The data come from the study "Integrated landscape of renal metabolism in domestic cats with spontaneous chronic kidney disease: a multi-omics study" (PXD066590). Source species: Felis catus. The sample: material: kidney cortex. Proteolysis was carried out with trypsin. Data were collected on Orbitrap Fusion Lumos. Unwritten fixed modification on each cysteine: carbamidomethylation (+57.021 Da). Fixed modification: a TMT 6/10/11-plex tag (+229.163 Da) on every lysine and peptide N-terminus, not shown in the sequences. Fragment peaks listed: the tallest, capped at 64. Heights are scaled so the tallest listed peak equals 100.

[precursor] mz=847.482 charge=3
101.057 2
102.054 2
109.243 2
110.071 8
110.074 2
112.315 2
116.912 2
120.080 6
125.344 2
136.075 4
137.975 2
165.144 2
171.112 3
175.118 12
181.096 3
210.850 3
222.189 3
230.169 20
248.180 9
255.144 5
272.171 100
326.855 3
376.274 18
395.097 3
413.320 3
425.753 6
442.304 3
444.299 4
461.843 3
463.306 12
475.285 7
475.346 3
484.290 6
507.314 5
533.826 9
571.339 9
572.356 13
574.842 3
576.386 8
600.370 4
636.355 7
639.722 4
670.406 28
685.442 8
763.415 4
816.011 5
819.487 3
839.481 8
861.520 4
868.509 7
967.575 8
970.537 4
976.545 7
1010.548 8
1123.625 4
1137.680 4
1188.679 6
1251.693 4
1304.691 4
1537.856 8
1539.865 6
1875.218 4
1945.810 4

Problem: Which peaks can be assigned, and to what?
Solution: y1 +K = 376.274 | y2 +S = 463.306 | y3 +L = 576.386 | y6 +ADV = 861.520 | y7 +D = 976.545 | y11 = 1304.691 | b3 +QNV = 571.339 | b4 +V = 670.406 | b6 +PT = 868.509 | b7 +V = 967.575 | b9 +VA = 1137.680 | whole tag = 230.169

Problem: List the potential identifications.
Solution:
  QNVVPTVVAVGGDVDADVLSK: 99%

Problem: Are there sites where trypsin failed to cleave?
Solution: Missed sites: 0.